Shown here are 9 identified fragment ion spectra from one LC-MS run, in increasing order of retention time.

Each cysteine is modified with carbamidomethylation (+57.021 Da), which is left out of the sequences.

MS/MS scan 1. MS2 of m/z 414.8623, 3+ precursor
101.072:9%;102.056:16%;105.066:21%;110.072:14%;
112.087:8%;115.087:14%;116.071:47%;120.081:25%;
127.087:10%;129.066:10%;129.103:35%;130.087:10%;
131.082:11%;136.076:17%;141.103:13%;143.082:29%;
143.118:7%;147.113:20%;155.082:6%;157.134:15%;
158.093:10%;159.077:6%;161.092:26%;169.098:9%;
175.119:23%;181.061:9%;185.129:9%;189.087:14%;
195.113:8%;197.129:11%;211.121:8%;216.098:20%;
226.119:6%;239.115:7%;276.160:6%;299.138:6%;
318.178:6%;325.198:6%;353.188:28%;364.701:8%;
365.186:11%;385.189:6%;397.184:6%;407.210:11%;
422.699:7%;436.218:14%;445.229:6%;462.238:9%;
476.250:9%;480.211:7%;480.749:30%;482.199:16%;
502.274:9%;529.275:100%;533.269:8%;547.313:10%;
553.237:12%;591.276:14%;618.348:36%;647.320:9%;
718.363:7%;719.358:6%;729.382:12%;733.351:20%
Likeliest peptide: HTNEAVDSAGNK (confidence 90%)
Chemical formula: C49H79N17O21
Theoretical neutral mass: 1241.5636 Da
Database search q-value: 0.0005
Fragment matches:
E immonium	102.06
H immonium	110.07
y1-H2O	129.10
y1-NH3	130.09
y2++	131.08
y1	147.11
y4++	195.11
a2	211.12
b2	239.12
y3	318.18
y5	476.25
b4	482.20
b5	553.24
y6	591.28

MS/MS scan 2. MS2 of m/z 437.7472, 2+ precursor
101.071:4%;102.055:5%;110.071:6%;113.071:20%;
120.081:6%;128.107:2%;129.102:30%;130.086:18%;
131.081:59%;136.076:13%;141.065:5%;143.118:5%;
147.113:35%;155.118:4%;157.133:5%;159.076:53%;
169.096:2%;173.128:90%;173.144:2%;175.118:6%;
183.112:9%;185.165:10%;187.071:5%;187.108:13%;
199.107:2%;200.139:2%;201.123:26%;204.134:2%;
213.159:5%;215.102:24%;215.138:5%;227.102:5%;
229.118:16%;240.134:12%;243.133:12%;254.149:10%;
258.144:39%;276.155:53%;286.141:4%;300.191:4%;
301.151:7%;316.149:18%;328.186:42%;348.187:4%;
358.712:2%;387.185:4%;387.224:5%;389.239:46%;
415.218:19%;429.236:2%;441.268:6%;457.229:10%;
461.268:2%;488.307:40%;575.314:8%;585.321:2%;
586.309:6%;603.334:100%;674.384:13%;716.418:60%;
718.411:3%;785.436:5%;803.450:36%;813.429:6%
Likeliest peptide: ASIDVIEK (confidence 99%)
Chemical formula: C38H67N9O14
Theoretical neutral mass: 873.4807 Da
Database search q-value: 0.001
Fragment matches:
E immonium	102.06
y1-H2O	129.10
y1-NH3	130.09
a2	131.08
b2-H2O	141.07
y1	147.11
b2	159.08
internal-SI-CO	173.13
internal-SI-H2O	183.11
internal-VI-CO	185.17
internal-DV-CO	187.11
internal-SI	201.12
internal-VI	213.16
internal-DV	215.10
internal-IE-CO	215.14
internal-ID	229.12
internal-IE	243.13
b3-H2O	254.15
y2-H2O	258.14
y2	276.16
internal-SID	316.15
internal-IDV	328.19
y6++	358.71
b4	387.19
y3	389.24
internal-SIDV	415.22
parent-NH3++	429.24
internal-IDVI	441.27
internal-DVIE	457.23
y4	488.31
y5-H2O	585.32
y5-NH3	586.31
y5	603.33
y6	716.42
y7-H2O	785.44
y7	803.45

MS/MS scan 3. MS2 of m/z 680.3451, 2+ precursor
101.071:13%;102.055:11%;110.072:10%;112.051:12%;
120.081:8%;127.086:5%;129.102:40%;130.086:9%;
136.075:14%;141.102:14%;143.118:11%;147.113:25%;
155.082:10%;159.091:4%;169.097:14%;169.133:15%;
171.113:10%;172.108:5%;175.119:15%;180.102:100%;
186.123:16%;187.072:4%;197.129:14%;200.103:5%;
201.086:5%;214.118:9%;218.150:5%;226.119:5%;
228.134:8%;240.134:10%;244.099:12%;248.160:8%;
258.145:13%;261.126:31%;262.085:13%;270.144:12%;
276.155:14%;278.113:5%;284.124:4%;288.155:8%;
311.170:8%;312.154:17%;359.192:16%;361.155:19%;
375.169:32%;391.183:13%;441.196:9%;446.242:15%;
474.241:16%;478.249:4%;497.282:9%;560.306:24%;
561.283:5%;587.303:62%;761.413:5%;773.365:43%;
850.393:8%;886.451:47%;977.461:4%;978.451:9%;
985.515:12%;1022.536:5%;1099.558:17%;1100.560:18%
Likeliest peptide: IM(ox)NVIGEPVDEK (confidence 99%)
Chemical formula: C58H98N14O21S
Theoretical neutral mass: 1358.6752 Da
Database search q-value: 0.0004
Fragment matches:
E immonium	102.06
y1-H2O	129.10
y1-NH3	130.09
y1	147.11
b2-CH4SO	197.13
y2-H2O	258.15
b2	261.13
y2	276.16
internal-GEP	284.12
b3-CH4SO	311.17
internal-PVD	312.15
internal-M(ox)NV	361.16
b3	375.17
y3	391.18
internal-EPVD	441.20
a4	446.24
b4	474.24
y5	587.30
y7	773.37
y8	886.45
y9	985.52
y10	1099.56
y10 isotope	1100.56

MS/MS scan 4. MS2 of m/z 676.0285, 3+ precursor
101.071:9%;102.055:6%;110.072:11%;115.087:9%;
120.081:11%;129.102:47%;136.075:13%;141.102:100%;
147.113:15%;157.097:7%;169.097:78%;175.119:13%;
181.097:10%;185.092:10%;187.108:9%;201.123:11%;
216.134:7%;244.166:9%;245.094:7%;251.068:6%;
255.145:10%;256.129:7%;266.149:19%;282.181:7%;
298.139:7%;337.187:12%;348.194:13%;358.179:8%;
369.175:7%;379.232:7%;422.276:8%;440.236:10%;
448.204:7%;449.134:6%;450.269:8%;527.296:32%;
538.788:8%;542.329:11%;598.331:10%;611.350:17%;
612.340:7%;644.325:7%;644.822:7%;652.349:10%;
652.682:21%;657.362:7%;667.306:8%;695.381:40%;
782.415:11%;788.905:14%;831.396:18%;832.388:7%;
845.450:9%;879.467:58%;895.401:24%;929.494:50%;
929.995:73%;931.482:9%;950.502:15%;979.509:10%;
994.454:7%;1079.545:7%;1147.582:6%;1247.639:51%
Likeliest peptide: APPALGGSKPAEAPSPAPSAPR (confidence 99%)
Chemical formula: C89H144N26O28
Theoretical neutral mass: 2025.0643 Da
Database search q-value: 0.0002
Fragment matches:
E immonium	102.06
a2	141.10
internal-PS-CO	157.10
b2	169.10
y1	175.12
internal-PS	185.09
internal-SK	216.13
y2-NH3	255.15
internal-APS	256.13
b3	266.15
internal-PAL	282.18
internal-PAE	298.14
b4	337.19
y7++	348.19
internal-PAEA	369.18
internal-PPAL	379.23
a5	422.28
y9++	440.24
b5	450.27
y5	527.30
b12++	538.79
y6	598.33
y21+++	652.35
y21+++ isotope	652.68
y7	695.38
y8	782.42
y17++	788.91
y18++	845.45
y9	879.47
y20++	929.49
y20++ isotope	930.00
y10	950.50
y11	1079.55
y13	1247.64

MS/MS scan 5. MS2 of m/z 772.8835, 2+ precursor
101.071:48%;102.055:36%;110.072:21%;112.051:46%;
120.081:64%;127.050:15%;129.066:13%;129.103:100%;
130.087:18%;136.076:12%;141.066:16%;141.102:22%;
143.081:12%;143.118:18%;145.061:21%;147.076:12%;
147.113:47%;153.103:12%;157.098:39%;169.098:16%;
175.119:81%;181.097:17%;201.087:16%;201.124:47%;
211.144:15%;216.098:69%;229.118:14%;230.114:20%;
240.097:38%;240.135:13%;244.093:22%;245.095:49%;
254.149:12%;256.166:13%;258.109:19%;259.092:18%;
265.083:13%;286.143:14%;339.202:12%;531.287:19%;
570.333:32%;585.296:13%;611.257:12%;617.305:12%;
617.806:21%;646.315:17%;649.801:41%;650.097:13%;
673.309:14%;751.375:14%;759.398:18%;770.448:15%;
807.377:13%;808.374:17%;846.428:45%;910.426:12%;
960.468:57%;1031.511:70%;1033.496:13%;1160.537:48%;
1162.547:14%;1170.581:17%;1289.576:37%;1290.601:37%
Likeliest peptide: VGVEEANSLDEVQR (confidence 99%)
Chemical formula: C63H105N19O26
Theoretical neutral mass: 1543.7478 Da
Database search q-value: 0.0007
Fragment matches:
Q immonium	101.07
E immonium	102.06
a2	129.10
b2	157.10
y1	175.12
b3	256.17
y4	531.29
b6	585.30
y5	646.32
y6	759.40
y7	846.43
y8	960.47
y9	1031.51
y10	1160.54
y11	1289.58

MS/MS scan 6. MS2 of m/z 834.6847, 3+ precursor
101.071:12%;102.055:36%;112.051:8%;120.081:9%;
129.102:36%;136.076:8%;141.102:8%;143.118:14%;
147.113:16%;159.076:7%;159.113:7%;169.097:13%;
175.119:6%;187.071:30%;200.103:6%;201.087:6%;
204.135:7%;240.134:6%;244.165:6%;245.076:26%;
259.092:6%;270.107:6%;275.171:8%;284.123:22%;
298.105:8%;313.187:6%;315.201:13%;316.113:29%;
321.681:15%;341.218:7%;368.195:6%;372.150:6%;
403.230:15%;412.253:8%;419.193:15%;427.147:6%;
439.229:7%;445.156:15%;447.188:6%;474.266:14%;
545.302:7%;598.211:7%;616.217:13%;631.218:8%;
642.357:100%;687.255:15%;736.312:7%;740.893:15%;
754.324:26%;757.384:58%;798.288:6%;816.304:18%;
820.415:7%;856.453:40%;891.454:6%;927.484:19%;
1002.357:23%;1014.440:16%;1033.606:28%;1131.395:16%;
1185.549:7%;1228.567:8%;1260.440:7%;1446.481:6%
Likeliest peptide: AGGGEEDAEGEEEADEAVDPAAGAAGK (confidence 99%)
Chemical formula: C99H152N28O48
Theoretical neutral mass: 2501.0314 Da
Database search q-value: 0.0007
Fragment matches:
a2	101.07
E immonium	102.06
y1-H2O	129.10
internal-PA-CO	141.10
y1	147.11
internal-GE-CO	159.08
internal-PA	169.10
internal-GE	187.07
internal-AAG	200.10
internal-AE	201.09
y2	204.14
internal-PAA	240.13
internal-ED	245.08
internal-EE	259.09
y3	275.17
internal-DPA	284.12
internal-GEE-H2O	298.11
internal-GEE	316.11
y8++	321.68
internal-PAAGA	368.20
b5	372.15
y5	403.23
internal-PAAGAA	439.23
internal-EEDA	445.16
y6	474.27
y7	545.30
b7-H2O	598.21
b7	616.22
y8	642.36
b8	687.26
y9	757.38
b9-H2O	798.29
b9	816.30
y10	856.45
y11	927.48
b11	1002.36
b12	1131.40
b13	1260.44

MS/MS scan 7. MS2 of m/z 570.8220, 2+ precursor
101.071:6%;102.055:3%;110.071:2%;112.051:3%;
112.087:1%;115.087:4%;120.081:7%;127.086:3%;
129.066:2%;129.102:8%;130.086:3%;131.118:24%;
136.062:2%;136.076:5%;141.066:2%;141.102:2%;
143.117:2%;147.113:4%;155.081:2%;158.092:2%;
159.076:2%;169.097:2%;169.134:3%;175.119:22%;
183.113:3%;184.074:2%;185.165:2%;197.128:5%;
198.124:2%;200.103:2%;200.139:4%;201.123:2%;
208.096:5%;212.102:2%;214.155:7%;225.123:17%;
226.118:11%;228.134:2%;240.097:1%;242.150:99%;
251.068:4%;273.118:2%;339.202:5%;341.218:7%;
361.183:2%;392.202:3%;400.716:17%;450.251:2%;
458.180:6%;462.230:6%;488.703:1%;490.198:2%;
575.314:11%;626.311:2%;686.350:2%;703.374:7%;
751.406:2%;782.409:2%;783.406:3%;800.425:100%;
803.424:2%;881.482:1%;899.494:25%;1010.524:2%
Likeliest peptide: LQVPQLTADR (confidence 99%)
Chemical formula: C49H85N15O16
Theoretical neutral mass: 1139.6299 Da
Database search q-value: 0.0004
Fragment matches:
Q immonium	101.07
R-NH3 immonium	112.09
y1-NH3	158.09
internal-VP-CO	169.13
y1	175.12
internal-VP	197.13
internal-PQ-CO	198.12
internal-QV-CO	200.14
a2	214.16
b2-NH3	225.12
internal-PQ	226.12
internal-QV	228.13
b2	242.15
y2-NH3	273.12
internal-PQL	339.20
b3	341.22
y3	361.18
y7-NH3++	392.20
y7++	400.72
y8++	450.25
y4	462.23
y5	575.31
internal-PQLTAD	626.31
y6-NH3	686.35
y6	703.37
y7-H2O	782.41
y7-NH3	783.41
y7	800.43
y8-H2O	881.48
y8	899.49
y9-NH3	1010.52

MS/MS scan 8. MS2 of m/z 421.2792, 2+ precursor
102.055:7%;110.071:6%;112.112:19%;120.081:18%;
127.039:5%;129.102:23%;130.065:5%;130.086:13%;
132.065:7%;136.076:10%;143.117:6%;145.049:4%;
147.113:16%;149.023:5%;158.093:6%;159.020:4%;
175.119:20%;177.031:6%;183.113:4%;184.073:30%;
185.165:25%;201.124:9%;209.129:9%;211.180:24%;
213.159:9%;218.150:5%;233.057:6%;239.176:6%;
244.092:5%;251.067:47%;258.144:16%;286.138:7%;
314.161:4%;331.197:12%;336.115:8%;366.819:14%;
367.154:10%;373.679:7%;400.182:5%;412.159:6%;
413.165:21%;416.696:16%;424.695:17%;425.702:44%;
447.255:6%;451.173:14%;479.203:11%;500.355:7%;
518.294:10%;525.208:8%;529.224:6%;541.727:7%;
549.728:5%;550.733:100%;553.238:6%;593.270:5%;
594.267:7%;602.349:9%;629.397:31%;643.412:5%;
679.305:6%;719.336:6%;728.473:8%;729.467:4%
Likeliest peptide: LVELLVR (confidence 90%)
Chemical formula: C39H72N10O10
Theoretical neutral mass: 840.5433 Da
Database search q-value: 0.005
Fragment matches:
E immonium	102.06
y1-NH3	158.09
y1	175.12
a2	185.17
b2	213.16
y4	500.36
y5	629.40

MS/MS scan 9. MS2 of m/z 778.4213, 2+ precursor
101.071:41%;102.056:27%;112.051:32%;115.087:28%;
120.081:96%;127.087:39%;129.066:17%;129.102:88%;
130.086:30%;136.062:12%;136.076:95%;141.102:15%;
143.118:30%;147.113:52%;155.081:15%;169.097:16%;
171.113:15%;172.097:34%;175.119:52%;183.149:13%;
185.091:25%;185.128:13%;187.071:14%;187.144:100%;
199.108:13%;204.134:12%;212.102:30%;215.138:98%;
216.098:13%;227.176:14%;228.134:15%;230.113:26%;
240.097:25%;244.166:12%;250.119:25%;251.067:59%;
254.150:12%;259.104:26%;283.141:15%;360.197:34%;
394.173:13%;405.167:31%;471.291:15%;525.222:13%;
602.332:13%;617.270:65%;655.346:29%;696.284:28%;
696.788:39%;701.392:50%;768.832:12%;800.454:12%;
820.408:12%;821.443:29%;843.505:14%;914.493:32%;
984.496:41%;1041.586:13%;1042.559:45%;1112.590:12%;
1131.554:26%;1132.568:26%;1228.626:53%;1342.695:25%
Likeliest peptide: TLLGEGANVVLEGQR (confidence 90%)
Chemical formula: C66H114N20O23
Theoretical neutral mass: 1554.8366 Da
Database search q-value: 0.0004
Fragment matches:
Q immonium	101.07
E immonium	102.06
y1	175.12
a2	187.14
b2	215.14
y3	360.20
y6	701.39
y7	800.45
y8	914.49
y10	1042.56
y12	1228.63

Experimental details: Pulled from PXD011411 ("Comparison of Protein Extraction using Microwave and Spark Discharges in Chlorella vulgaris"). The sample was sourced from Chlorella vulgaris. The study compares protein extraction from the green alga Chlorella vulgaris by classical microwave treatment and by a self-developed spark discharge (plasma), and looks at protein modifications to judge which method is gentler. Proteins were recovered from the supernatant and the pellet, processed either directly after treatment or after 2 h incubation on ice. The sample: material: whole cells; treatment: spark discharge; extract: pellet; time: directly processed. The proteins were cleaved with trypsin. The peptide ions were fragmented by HCD; the mass spectrometer was Q Exactive.